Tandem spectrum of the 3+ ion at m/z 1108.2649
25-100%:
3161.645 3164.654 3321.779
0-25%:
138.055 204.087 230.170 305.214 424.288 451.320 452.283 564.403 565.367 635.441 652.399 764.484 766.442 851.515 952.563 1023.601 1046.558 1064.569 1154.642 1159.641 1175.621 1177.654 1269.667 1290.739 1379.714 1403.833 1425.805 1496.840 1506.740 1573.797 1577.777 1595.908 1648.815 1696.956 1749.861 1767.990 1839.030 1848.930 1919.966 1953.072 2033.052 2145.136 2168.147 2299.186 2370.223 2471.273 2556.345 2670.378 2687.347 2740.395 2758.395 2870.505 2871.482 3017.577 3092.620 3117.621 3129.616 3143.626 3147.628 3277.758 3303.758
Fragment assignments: no ion series assigned
Top candidate: none found

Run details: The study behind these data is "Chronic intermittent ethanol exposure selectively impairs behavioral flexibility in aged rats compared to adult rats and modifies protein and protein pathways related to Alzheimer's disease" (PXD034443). Sampled organism(s): Rattus norvegicus. Sample conditions: material: hippocampus; time: aged (70 weeks old at start); tmt mix: ethanol gavage and water gavage rats; fraction: 16. Cleavage enzyme: trypsin. Run on Q Exactive HF.